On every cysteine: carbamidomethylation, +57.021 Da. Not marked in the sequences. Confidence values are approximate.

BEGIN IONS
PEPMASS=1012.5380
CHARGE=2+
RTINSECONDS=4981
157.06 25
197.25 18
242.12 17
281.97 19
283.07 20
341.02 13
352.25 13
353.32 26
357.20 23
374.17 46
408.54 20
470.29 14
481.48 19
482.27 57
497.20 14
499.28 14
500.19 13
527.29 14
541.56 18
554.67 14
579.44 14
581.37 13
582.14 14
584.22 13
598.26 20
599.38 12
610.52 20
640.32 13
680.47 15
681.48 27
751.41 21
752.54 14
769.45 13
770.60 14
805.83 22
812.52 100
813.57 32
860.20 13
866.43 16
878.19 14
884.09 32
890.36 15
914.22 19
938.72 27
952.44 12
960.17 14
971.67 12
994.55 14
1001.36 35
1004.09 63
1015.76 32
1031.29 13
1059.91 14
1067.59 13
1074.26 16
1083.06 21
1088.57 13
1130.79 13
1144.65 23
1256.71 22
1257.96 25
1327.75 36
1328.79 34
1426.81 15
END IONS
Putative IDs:
  QLGAEVVALESDPDLIGAAR (0.90)
Modified residues: none | Monoisotopic mass: 2023.0586 Da | Share of listed intensity explained: 40% | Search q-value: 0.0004 | Observed mass: 2023.061 Da
Annotation:
374.17	y4
812.52	y8
1256.71	y12
1327.75	y13
1426.81	y14
242.12	b2
499.28	b5
598.26	b6
157.06	y1-H2O
357.20	y4-NH3
470.29	y5-NH3
352.25	b4-H2O
353.32	b4-NH3
482.27	b5-NH3
581.37	b6-NH3
680.47	b7-NH3
751.41	b8-NH3
813.57	y8 iso1
1328.79	y13 iso1

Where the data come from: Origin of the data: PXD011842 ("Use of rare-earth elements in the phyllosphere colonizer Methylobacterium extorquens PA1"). The analysed material came from Methylorubrum extorquens PA1. Recorded for this sample: strain: PA1; material: bacterial cells; setting: in planta (Arabidopsis thaliana phyllosphere). Enzymatic digestion was performed using trypsin. MS/MS on Orbitrap Fusion, fragmentation by HCD. Fragment m/z values are accurate only to about 0.5.